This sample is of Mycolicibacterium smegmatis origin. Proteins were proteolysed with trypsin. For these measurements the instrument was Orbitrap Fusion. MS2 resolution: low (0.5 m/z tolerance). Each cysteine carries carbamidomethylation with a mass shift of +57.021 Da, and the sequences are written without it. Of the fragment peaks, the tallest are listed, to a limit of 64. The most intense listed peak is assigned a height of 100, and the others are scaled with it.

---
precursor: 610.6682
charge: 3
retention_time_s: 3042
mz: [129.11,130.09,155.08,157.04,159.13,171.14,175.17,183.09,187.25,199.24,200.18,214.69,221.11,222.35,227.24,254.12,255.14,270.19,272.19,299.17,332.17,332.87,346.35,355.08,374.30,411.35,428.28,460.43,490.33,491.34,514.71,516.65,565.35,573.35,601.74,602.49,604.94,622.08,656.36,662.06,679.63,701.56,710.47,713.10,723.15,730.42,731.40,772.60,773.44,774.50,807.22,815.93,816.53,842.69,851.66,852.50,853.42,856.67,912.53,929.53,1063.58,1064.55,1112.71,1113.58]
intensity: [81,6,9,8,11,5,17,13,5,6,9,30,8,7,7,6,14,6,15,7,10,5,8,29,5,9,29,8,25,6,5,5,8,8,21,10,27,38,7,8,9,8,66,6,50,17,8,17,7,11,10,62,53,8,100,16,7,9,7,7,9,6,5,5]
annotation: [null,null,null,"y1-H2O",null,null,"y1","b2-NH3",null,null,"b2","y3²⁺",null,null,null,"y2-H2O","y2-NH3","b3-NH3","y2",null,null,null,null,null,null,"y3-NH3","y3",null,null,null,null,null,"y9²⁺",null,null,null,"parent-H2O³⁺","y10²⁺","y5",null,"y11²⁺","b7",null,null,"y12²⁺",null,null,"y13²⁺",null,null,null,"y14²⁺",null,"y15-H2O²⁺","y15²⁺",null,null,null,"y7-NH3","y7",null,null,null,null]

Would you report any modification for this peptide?
No reportable modification.

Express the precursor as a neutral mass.
By the relation M = (m/z − 1.00728) × 3, M is 1828.983 Da.

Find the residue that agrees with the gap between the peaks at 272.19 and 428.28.
The interval measures 156.09 and matches arginine (R), residue mass 156.10.

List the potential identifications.
KASVSDITVCILDRPR
Assignment confidence: near certain, 99%

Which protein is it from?
Fructose-1,6-bisphosphatase (glpX, I7FJN7), residues 179 to 194.

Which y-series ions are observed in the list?
y1, y2, y3, y5, y7, y9, y10, y11, y12, y13, y14 and y15.

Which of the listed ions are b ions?
b2 and b7.